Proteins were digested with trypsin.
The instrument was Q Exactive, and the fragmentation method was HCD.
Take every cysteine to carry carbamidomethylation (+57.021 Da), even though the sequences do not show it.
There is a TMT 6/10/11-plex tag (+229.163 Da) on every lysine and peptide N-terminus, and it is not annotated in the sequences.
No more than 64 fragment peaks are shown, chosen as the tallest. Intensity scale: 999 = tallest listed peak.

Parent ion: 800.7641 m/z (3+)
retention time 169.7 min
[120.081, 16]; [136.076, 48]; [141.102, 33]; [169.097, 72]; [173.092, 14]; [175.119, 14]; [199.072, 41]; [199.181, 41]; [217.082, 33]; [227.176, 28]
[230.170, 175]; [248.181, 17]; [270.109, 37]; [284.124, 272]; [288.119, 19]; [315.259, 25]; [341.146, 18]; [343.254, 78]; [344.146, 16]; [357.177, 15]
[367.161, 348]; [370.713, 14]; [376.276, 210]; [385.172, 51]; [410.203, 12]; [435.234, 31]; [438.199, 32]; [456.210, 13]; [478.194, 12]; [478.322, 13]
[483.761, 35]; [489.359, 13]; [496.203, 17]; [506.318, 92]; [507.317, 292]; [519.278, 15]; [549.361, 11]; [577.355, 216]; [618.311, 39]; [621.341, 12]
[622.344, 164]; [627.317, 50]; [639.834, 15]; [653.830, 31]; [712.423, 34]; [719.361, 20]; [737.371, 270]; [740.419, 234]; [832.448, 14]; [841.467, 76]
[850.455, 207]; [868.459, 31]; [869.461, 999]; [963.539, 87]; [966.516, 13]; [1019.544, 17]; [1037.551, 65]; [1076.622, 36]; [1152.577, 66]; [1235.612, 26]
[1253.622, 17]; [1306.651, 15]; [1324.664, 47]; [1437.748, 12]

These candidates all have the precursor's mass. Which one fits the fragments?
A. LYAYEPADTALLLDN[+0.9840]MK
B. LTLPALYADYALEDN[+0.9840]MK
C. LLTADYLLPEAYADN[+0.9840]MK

A - LYAYEPADTALLLDN[+0.9840]MK. The b and y ion matches total 18 for A, 5 for B and 5 for C.

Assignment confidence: confident
Peak labels:
- b5, 869.461
- y2, 507.317
- PAD internal, 284.124
- y4, 737.371
- b4, 740.419
- b3, 577.355
- y1, 376.276
- y5, 850.455
- tag ion, 230.170
- y3, 622.344
- b2, 506.318
- y6, 963.539
- b1, 343.254
- a5, 841.467
- PA internal, 169.097
- b8, 1152.577
- b7, 1037.551
- PADT internal, 385.172
- imm(Y), 136.076
- b10, 1324.664
- LL-CO internal, 199.181
- DT-H2O internal, 199.072
- ADT-H2O internal, 270.109
- y7, 1076.622
- a4, 712.423
- PA-CO internal, 141.102
- DT internal, 217.082
- LL internal, 227.176
- b9-H2O, 1235.612
- a1, 315.259
- y4-H2O, 719.361
- ADT internal, 288.119
- b9, 1253.622
- b7-H2O, 1019.544
- LDN[+0.9840] internal, 344.146
- b10-H2O, 1306.651
- y5-H2O, 832.448
- TA internal, 173.092
- PADTA internal, 456.210
- b6, 966.516
- a2, 478.322
- b11, 1437.748
- a3, 549.361